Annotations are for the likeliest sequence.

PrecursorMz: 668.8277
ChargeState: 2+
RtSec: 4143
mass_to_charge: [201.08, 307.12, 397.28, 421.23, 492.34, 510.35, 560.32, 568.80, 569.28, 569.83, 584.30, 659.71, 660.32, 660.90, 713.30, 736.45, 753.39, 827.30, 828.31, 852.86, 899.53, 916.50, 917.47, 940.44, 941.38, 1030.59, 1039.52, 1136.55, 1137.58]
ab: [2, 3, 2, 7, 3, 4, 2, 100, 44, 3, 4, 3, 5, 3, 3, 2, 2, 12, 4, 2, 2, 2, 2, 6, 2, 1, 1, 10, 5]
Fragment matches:
* 201.08 = b2
* 307.12 = y2
* 397.28 = b4
* 421.23 = y3
* 492.34 = b5-H2O
* 510.35 = b5
* 568.80 = y9²⁺
* 584.30 = y4
* 713.30 = y5
* 736.45 = b7-NH3
* 753.39 = b7
* 827.30 = y6
* 828.31 = y6 iso1
* 899.53 = b8-NH3
* 916.50 = b8
* 940.44 = y7
* 941.38 = y7 iso1
* 1030.59 = b9
* 1039.52 = y8
* 1136.55 = y9
* 1137.58 = y9 iso1
Interpretation: SLPVLNEYNC[Carbamidomethyl]K
Confidence: very high, 99%
Monoisotopic mass: 1335.6493 Da
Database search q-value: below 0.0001
Organism: Prymnesium parvum
Observed mass: 1335.641 Da

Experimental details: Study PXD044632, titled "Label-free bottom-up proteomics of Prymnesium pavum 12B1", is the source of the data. In terms of species, the sample is from Prymnesium parvum. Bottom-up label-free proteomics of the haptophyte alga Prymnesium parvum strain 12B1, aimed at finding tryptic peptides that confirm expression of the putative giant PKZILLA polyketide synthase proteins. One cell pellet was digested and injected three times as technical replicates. Sample conditions: strain: 12B1; material: lyophilized cell pellet; extract: tryptic peptides (urea/SDS lysate). Peptides were generated by digestion with trypsin. Instrument: Orbitrap Fusion, CID. Fragment m/z values are accurate only to about 0.5.